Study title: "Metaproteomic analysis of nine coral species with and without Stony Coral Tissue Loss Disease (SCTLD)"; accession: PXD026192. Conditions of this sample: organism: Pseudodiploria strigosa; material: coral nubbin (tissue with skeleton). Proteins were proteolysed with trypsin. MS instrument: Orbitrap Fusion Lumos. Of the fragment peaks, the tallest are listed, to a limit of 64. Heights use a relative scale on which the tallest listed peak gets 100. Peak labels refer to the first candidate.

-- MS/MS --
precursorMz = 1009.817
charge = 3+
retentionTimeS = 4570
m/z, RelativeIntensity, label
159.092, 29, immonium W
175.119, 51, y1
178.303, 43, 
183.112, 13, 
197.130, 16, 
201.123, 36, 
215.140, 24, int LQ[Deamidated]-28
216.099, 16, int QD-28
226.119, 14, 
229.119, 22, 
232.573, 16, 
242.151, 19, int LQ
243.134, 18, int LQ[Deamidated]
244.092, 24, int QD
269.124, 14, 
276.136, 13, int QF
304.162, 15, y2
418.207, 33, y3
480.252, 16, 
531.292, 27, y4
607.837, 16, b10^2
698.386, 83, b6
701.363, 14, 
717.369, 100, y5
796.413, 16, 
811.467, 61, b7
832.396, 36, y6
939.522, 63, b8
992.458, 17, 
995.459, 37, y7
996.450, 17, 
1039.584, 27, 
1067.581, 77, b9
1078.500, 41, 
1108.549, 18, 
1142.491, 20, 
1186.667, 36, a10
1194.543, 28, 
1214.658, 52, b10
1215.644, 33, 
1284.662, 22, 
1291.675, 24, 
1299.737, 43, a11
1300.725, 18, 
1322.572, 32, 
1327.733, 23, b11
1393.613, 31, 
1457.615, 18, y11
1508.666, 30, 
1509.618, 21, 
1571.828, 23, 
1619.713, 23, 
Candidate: LRDALQ[Deamidated]LQQFIQDSEDMYDWLNER
Confidence: 90%
Lower-ranked matches: none close
PTMs: deamidation on Q6
Matched intensity: 59%
Cleavages seen: 14 of 23
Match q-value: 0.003
Precursor neutral mass: 3026.429 Da